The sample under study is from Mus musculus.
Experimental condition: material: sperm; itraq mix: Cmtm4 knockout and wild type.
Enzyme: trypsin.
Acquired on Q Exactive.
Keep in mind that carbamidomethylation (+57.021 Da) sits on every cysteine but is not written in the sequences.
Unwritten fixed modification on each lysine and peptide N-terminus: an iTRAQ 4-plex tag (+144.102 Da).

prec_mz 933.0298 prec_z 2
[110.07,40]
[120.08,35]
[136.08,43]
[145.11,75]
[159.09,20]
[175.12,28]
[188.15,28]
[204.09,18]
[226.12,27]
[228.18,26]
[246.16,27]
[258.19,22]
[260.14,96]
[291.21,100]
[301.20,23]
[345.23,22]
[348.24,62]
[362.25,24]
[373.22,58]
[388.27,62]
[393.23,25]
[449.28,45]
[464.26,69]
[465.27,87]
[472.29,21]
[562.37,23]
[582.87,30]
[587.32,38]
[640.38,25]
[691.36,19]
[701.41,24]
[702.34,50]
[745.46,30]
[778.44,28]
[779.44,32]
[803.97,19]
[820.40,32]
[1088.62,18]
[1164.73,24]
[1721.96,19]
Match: DLVDDLKSELTGK [99%]
PTMs: only the fixed ones; Calculated mass: 1864.0519 Da; Intensity explained: 41%; From protein: Annexin A5 (Anxa5, P48036); Location: 62-74; Organism: Mus musculus; Measured neutral mass: 1864.045 Da; Order not fixed by the main ion series: L6-K7, S8-E9
Fragment matches:
mz,ion
291.21,y1
260.14,b1
145.11,cleaved tag
348.24,y2
373.22,b2
702.34,b5
449.28,y3
587.32,b4
778.44,y6
562.37,y4
345.23,a2
472.29,b3